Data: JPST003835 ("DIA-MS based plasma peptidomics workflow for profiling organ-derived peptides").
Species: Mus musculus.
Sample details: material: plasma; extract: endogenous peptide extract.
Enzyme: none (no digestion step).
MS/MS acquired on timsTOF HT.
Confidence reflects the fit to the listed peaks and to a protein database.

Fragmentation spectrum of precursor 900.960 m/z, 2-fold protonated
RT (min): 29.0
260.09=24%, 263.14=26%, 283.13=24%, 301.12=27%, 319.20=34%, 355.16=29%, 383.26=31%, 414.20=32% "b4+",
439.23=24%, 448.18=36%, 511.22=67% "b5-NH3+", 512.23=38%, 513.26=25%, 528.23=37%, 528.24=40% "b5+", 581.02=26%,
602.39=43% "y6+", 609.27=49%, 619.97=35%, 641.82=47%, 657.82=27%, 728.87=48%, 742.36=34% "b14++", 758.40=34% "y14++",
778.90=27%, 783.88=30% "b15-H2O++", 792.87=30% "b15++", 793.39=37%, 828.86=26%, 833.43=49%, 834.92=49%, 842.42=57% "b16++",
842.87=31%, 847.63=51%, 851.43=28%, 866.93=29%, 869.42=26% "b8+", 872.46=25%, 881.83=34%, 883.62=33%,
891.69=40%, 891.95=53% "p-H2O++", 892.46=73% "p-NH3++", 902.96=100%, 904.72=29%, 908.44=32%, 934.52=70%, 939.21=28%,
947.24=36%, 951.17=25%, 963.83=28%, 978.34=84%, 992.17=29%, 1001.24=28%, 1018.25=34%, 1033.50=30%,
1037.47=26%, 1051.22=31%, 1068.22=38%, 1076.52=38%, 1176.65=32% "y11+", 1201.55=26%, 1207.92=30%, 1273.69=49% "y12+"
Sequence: IGDQNPMLNSEGKVTVV
Conf.: 0.99
Chemical formula: C76H129N21O27S
Explained intensity: 25%
Backbone bonds with an ion: 9 of 16
From protein: Selenoprotein P (Selenop, P70274)
Location: 36-52
Protein's organism: Mus musculus
Order not shown by the fragments: I1-D3, M7-L8, N9-E11, G12-V14